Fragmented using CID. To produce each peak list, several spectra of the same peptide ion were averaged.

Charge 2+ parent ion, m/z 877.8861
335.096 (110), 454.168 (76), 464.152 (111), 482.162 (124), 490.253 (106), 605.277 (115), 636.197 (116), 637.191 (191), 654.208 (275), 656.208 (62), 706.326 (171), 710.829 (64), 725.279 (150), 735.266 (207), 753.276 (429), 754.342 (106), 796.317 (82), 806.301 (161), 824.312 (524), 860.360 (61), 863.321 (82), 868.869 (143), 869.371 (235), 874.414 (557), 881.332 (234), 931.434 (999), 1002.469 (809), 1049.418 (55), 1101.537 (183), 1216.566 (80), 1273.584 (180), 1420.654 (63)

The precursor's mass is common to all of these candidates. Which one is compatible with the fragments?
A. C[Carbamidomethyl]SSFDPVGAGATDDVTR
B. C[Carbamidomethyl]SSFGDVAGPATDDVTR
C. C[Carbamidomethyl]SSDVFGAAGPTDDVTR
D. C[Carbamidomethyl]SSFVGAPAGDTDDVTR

The answer is C[Carbamidomethyl]SSFGDVAGPATDDVTR, option B. Totals of matched b and y ions: 10 for A, 19 for B, 12 for C and 10 for D.

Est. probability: 99%
Fragment ions:
m/z 335.10: b_3
m/z 454.17: a_4
m/z 464.15: b_4-H2O
m/z 482.16: b_4
m/z 490.25: y_4
m/z 605.28: y_5
m/z 636.20: b_6-H2O
m/z 654.21: b_6
m/z 706.33: y_6
m/z 710.83: y_14++
m/z 725.28: a_7
m/z 735.27: b_7-H2O
m/z 753.28: b_7
m/z 754.34: y_15++
m/z 796.32: a_8
m/z 806.30: b_8-H2O
m/z 824.31: b_8
m/z 863.32: b_9-H2O
m/z 868.87: prec-H2O++
m/z 869.37: prec-H2O++ M+1
m/z 874.41: y_8
m/z 881.33: b_9
m/z 931.43: y_9
m/z 1002.47: y_10
m/z 1049.42: b_11
m/z 1101.54: y_11
m/z 1216.57: y_12
m/z 1273.58: y_13
m/z 1420.65: y_14